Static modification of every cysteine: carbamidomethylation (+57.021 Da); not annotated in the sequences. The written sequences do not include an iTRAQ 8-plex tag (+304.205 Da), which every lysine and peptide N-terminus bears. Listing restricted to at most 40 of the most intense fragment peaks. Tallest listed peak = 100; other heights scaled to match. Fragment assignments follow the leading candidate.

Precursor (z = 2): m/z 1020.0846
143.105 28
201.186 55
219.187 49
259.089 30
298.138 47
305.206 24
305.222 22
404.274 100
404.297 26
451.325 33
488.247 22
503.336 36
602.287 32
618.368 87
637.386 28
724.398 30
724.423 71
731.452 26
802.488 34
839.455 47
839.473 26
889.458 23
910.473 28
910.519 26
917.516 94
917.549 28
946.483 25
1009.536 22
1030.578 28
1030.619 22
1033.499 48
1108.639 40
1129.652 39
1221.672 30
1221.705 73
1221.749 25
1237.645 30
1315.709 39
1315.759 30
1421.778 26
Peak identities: 451.325: y1, 637.386: y2, 724.423: y3, 839.455: y4, 910.473: y5, 1009.536: y6, 1237.645: y8, 1421.778: y10, 404.274: b1, 503.336: b2, 618.368: b3, 731.452: b4, 802.488: b5, 917.516: b6, 1030.619: b7, 1129.652: b8, 1315.759: b10
Sequence: VVDLADIVAN(deam)SWK
ID confidence: very high
Mods: deamidation on N10; Chemical formula: C79[13C]14H151N21[15N]2O27; Monoisotopic mass: 2038.1560 Da; Mass error: -0.7 ppm; Matched intensity: 49%; Cleavages seen: 12 of 12; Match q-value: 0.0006; Source protein: Glyceraldehyde-3-phosphate dehydrogenase (F8UX79); Protein's organism: Arachis hypogaea; Residues the ladder does not order: none

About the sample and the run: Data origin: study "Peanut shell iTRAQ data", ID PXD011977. Species: Arachis hypogaea. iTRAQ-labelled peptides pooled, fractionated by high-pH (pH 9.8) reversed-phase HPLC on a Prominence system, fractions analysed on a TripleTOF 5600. The sample: run type: fraction series; material: shell; extract: high-pH reversed-phase peptide fraction; itraq channels: mixed treatment conditions. The protein sample was treated with trypsin for digestion. MS used: TripleTOF 5600.